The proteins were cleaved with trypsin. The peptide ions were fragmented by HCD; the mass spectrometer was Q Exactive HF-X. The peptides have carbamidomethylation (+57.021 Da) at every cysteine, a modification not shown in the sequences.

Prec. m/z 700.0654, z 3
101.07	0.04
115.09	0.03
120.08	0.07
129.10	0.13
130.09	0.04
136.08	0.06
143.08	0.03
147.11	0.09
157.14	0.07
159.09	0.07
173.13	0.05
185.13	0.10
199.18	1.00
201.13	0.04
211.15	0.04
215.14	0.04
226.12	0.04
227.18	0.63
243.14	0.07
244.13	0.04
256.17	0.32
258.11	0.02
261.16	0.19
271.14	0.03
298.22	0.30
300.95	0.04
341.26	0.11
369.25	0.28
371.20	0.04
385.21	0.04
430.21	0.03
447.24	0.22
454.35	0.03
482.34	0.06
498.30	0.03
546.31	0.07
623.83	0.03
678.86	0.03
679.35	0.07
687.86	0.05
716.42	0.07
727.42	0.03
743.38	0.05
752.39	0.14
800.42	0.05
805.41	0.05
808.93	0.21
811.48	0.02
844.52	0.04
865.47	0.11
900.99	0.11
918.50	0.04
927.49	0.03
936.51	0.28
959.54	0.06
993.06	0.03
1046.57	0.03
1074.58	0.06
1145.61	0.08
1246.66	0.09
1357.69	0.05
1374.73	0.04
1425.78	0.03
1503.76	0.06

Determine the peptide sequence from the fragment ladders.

The neutral mass is 2097.174 Da for the 3+ precursor at m/z 700.0654.

y series (read from the C-terminus; start 19.018, water plus a proton):
y1 147.11: +128.09 = K
y2 261.16: +114.05 = N
y3 447.24: +186.08 = W
y4 546.31: +99.07 = V
y6 716.42: +170.11 = perhaps A + V, or G + L/I (order unknown)
y7 844.52: +128.10 = K
y8 959.54: +115.02 = D
y9 1074.58: +115.04 = D
y10 1145.61: +71.03 = A
y11 1246.66: +101.05 = T
y12 1374.73: +128.07 = Q
y13 1503.76: +129.03 = E
Intact peptide (MH+) less the final y ion: 594.42 = an unresolved gap

For the b series, read from the N-terminus and start from a proton (1.007):
b2 227.18: +226.17 = perhaps L/I + L/I
b3 298.22: +71.04 = A
b4 369.25: +71.03 = A
b5 482.34: +113.09 = L/I

b 482.34 plus y 1503.76 differs from the neutral mass plus two protons by 113.09 = L/I

Together the steps give [226.17 Da]AALLEQTADDK[170.11 Da]VWNK, with each open stretch written as its mass. Mass does not tell L from I, so L stands for either.

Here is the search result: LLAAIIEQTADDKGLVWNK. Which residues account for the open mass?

LL accounts for the 226.17 gap (calc. 226.168).
GL accounts for the 170.11 gap (calc. 170.106).
The peptide's calculated mass is 2097.147 Da.

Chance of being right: 99%
Matched peaks: 101.07: imm(Q), 115.09: internal-AA-CO, 129.10: y1-H2O, 130.09: y1-NH3, 143.08: internal-AA, 147.11: y1, 157.14: internal-LA-CO, 159.09: imm(W), 185.13: internal-LA, 199.18: a2, 215.14: internal-IE-CO, 227.18: b2, 243.14: internal-IE, 244.13: y2-NH3, 256.17: internal-LAA, 258.11: internal-EQ, 261.16: y2, 298.22: b3, 341.26: a4, 369.25: b4, 371.20: internal-IEQ, 430.21: y3-NH3, 447.24: y3, 454.35: a5, 482.34: b5, 546.31: y4, 623.83: y11++, 678.86: y12-H2O++, 679.35: y12-NH3++, 687.86: y12++, 716.42: y6, 743.38: y13-H2O++, 752.39: y13++, 800.42: y14-NH3++, 808.93: y14++, 844.52: y7, 865.47: y15++, 900.99: y16++, 936.51: y17++, 959.54: y8, 993.06: y18++, 1074.58: y9, 1145.61: y10, 1246.66: y11, 1357.69: y12-NH3, 1374.73: y12, 1503.76: y13